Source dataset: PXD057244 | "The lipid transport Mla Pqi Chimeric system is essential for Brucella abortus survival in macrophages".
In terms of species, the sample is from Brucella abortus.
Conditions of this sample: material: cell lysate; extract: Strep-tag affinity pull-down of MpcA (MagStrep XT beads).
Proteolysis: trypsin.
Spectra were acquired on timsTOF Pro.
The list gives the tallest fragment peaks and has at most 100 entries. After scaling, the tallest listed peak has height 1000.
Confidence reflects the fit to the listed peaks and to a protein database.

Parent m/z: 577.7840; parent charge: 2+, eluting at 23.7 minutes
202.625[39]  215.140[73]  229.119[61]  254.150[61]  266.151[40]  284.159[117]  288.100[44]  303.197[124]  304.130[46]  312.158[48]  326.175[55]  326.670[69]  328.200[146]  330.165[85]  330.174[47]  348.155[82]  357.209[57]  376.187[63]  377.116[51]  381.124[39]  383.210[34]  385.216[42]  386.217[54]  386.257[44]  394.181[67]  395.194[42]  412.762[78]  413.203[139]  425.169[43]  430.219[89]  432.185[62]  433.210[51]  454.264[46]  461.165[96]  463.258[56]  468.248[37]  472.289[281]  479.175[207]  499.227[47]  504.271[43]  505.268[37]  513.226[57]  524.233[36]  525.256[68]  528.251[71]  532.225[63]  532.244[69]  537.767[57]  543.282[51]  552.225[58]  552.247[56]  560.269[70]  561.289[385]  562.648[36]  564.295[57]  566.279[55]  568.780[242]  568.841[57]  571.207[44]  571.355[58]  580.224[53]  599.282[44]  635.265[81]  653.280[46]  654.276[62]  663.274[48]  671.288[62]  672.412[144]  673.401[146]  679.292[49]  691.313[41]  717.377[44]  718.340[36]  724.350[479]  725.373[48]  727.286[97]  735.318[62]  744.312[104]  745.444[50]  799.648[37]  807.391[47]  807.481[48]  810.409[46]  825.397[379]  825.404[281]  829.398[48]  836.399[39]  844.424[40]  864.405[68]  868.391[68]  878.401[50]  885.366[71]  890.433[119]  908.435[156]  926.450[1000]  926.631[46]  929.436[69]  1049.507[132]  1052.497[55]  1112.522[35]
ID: DLTTYGEEVK (near certain)
PTMs: none
Formula: C50H79N11O20
Calculated mass: 1153.5503 Da
Mass error: +2.7 ppm
Bonds covered: 5 of 9
Species: Brucella abortus
Order not fixed by the main ion series: D1-L2, E7-K10
Interpreted peaks:
mz,ion
926.450,y8
724.350,y6
561.289,y5
825.397,y7
568.780,prec-H2O++
479.175,int YGEE
908.435,y8-H2O
413.203,y7++
330.165,b3
229.119,b2
357.209,y3-H2O
543.282,y5-H2O
312.158,b3-H2O
807.391,y7-H2O
504.271,y4